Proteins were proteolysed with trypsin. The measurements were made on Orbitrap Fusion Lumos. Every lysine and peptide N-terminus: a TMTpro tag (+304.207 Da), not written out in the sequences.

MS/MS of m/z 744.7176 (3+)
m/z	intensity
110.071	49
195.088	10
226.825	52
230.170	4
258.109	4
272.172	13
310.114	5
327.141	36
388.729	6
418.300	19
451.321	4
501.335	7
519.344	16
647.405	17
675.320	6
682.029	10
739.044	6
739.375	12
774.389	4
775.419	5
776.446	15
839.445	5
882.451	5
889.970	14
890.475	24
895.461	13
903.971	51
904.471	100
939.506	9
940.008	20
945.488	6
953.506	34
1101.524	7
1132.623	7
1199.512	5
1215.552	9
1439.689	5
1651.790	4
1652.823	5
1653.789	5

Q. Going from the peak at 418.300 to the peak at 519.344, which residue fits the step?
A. The residue matching the gap of 101.044 is threonine (T), residue mass 101.048.

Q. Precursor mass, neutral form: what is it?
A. 2231.131 Da. Working: subtract the proton mass 1.00728 from the m/z, then multiply by 3.

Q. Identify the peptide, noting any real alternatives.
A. LTQEQLDNFRQEVHGN
Probability: 0.99
Other candidates: n/a

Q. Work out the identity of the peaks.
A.
  904.471 b12++ 13C
  903.971 b12++
  110.071 H immonium
  327.141 y3
  953.506 b13++
  418.300 b1
  647.405 b3
  519.344 b2
  776.446 b4
  895.461 b12-NH3++
  739.375 prec-NH3+++ 13C
  195.088 int. HG
  1215.552 y10
  1132.623 b7
  501.335 b2-H2O
  739.044 prec-NH3+++
  775.419 b10++
  839.445 b11++
  310.114 y3-NH3
  258.109 int. QE

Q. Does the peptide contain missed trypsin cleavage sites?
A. missed=1; after R10.